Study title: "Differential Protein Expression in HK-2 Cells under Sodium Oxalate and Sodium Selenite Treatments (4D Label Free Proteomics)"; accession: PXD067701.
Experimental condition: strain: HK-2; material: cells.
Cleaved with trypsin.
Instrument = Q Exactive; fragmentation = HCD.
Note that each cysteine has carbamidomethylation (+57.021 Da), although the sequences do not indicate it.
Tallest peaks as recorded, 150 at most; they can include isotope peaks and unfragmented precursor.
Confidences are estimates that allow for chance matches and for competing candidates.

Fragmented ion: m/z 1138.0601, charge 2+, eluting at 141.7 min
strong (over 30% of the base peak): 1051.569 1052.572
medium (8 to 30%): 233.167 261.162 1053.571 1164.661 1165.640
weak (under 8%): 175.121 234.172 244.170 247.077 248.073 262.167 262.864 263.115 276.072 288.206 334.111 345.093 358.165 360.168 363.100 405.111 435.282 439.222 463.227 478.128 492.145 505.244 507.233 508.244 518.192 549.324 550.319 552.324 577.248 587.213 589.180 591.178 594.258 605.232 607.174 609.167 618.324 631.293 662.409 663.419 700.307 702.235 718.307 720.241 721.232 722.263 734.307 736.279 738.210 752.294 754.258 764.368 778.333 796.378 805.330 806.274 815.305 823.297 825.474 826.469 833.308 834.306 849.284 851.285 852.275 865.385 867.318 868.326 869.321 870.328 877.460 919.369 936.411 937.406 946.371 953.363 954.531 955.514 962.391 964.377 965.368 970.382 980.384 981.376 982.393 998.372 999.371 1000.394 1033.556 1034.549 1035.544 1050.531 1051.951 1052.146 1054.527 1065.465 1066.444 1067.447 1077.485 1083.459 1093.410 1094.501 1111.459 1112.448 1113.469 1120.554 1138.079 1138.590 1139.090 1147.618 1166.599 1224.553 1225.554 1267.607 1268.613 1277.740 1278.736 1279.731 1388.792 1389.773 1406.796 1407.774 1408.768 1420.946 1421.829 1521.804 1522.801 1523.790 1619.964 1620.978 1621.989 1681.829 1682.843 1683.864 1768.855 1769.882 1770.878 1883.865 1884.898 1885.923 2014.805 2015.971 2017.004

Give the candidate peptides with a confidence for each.
FIMDSCDELIPEYLNFIR, 0.99

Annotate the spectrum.
| m/z | ion |
|---|---|
| 175.121 | y1 |
| 233.167 | a2 |
| 234.172 | a2 isotope |
| 247.077 | internal MD |
| 248.073 | internal SC |
| 261.162 | b2 |
| 262.167 | b2 isotope |
| 288.206 | y2 |
| 334.111 | internal MDS |
| 358.165 | internal DEL |
| 363.100 | internal DSC |
| 405.111 | internal CDE |
| 435.282 | y3 |
| 478.128 | internal DSCD |
| 492.145 | internal SCDE |
| 507.233 | b4 |
| 549.324 | y4 |
| 594.258 | b5 |
| 662.409 | y5 |
| 736.279 | b6-18 |
| 764.368 | internal PEYLNF |
| 825.474 | y6 |
| 869.321 | b7 |
| 870.328 | b7 isotope |
| 954.531 | y7 |
| 998.372 | b8 |
| 999.371 | b8 isotope |
| 1033.556 | y8-18 |
| 1034.549 | y8-17 |
| 1035.544 | y8-17 isotope |
| 1051.569 | y8 |
| 1052.572 | y8 isotope |
| 1053.571 | y8 2nd isotope |
| 1083.459 | a9 |
| 1111.459 | b9 |
| 1147.618 | y9-17 |
| 1164.661 | y9 |
| 1224.553 | b10 |
| 1225.554 | b10 isotope |
| 1277.740 | y10 |
| 1278.736 | y10 isotope |
| 1279.731 | y10 2nd isotope |
| 1388.792 | y11-18 |
| 1389.773 | y11-17 |
| 1406.796 | y11 |
| 1521.804 | y12 |
| 1522.801 | y12 isotope |
| 1681.829 | y13 |
| 1682.843 | y13 isotope |
| 1768.855 | y14 |
| 1883.865 | y15 |

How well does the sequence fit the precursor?
Computed m/z 1138.0423, giving +15.6 ppm error.

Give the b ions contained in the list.
b2, b4, b5, b7, b8, b9 and b10.